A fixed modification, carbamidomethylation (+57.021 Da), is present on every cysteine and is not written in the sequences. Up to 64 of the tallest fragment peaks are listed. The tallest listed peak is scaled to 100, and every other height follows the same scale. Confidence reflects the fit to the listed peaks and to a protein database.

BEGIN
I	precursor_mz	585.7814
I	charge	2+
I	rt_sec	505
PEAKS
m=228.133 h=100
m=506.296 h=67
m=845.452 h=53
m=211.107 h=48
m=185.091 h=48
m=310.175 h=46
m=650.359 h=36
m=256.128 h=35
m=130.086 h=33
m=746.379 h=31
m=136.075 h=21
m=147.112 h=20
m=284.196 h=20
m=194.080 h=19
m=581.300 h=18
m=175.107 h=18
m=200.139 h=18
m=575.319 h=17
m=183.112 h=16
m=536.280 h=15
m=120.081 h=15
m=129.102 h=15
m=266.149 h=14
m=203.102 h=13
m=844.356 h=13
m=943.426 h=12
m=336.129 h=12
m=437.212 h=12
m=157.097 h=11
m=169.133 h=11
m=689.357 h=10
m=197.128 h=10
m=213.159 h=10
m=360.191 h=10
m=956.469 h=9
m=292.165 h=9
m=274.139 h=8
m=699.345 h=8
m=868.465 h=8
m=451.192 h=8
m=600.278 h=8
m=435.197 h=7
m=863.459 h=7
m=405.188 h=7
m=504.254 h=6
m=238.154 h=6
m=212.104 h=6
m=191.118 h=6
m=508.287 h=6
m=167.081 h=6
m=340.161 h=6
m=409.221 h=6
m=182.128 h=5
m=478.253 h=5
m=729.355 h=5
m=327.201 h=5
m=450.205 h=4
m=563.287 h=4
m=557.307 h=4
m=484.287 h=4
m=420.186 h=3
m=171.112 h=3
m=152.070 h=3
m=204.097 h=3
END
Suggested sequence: VQVGNS[Phospho]PVYK - 98%
Formula: C49H80N13O18P
Mass error: +0.0 ppm
Explained intensity: 55%
Cleavages seen: 5 of 9
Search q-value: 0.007
Annotation:
129.102 y1-H2O
130.086 y1-NH3
136.075 immonium Y
147.112 y1
157.097 int. VG
169.133 int. PV-CO
197.128 int. PV
200.139 a2
211.107 b2-NH3
228.133 b2
292.165 y2-H2O
310.175 y2
327.201 b3
360.191 int. PVY
506.296 y4
575.319 y5-H3PO4
689.357 y6-H3PO4
746.379 y7-H3PO4
844.356 y7
845.452 y8-H3PO4
943.426 y8

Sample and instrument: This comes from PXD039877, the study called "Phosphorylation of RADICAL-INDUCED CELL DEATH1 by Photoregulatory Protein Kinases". The biological source of the sample is Arabidopsis thaliana. Sample conditions: material: recombinant GST-RCD1 protein; treatment: in vitro kinase assay with GST-PPK2; extract: TiO2 phosphopeptide enrichment. For digestion, trypsin was used. Note that the data were acquired on Q Exactive HF with HCD fragmentation.